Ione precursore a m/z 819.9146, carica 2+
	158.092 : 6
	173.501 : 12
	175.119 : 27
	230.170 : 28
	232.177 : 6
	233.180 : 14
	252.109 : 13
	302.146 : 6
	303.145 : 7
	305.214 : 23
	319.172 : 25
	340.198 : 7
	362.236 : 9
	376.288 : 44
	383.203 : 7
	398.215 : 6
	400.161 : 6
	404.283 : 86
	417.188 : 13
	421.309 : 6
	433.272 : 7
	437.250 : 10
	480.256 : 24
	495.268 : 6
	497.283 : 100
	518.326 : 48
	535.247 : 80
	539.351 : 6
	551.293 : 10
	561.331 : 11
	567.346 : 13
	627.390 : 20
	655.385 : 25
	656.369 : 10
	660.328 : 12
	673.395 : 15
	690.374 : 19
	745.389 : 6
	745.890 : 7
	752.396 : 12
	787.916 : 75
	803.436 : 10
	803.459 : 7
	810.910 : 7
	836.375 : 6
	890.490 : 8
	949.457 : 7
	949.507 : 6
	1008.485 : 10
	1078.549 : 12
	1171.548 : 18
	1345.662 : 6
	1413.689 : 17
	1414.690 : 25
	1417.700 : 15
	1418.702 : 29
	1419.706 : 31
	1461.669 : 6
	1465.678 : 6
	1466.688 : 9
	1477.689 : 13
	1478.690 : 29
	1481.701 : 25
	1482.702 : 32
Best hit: (tmtpro)-GAQEISVDSEGSR (confidence 0.99)
Mods: a TMTpro tag on the N-terminus; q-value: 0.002; Protein's organism: Rattus norvegicus; Order taken from the database: V7-D8, S9-E10, G11-S12
Peaks accounted for: 158.092: y1-NH3, 175.119: y1, 302.146: y3-NH3, 305.214: intact tag, 319.172: y3, 362.236: b1, 433.272: b2, 535.247: y5, 561.331: b3, 690.374: b4, 803.459: b5, 810.910: p-H2O++, 836.375: y8, 890.490: b6, 949.457: y9

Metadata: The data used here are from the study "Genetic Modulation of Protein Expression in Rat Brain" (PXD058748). Taxon: Rattus norvegicus. The sample: material: whole brain. The protein sample was treated with trypsin for digestion. Recorded with HCD fragmentation (instrument: Orbitrap Fusion).